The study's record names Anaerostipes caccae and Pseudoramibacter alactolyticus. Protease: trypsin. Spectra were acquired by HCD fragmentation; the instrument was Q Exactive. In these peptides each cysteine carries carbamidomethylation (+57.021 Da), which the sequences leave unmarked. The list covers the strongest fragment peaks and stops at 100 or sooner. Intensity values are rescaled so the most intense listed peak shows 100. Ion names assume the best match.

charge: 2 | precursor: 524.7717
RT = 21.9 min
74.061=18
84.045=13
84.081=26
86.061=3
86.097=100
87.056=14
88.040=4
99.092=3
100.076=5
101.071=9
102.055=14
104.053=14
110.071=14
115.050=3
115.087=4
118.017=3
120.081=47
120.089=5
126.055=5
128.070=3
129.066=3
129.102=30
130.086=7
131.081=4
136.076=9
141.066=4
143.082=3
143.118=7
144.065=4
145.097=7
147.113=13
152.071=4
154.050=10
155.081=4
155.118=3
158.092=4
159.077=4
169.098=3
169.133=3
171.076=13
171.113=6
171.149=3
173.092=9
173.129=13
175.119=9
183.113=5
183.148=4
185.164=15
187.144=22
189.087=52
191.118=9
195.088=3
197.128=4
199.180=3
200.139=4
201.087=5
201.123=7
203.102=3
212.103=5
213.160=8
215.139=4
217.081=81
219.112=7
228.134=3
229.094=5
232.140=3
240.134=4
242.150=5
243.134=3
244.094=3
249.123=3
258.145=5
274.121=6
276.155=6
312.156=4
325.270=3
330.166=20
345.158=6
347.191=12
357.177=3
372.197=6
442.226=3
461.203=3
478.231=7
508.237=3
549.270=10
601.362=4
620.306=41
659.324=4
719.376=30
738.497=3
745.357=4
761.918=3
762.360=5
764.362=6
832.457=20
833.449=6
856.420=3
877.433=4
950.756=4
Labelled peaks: y1+ (147.113), y2+ (276.155), y3+ (347.191), y4+ (478.231), y5+ (549.270), y6+ (620.306), y7+ (719.376), y8+ (832.457), b2+ (217.081), b3+ (330.166), y1-H2O+ (129.102), y1-NH3+ (130.086), y2-H2O+ (258.145), y4-NH3+ (461.203), b3-H2O+ (312.156), a2+ (189.087), internal AA-CO (115.087), internal AA (143.082), internal VA-CO (143.118), internal VA (171.113), internal AE-CO (173.092), internal LV-CO (185.164), internal AE (201.087), internal LV (213.160), internal EL-CO (215.139), internal VAA (242.150), internal EL (243.134), internal AAM (274.121), internal AAMA (345.158), E-H2O immonium (84.045), K-NH3 immonium (84.081), L/I immonium (86.097), E immonium (102.055), M immonium (104.053)
First choice: SELVAAMAEK
Probability correct: 0.99
Molecular formula: C44H77N11O16S; Explained intensity: 60%; Protein match: DNA-binding protein HU (hup, E6MGM2); Precursor neutral mass: 1047.529 Da; Stretches of unproven order: S1-E2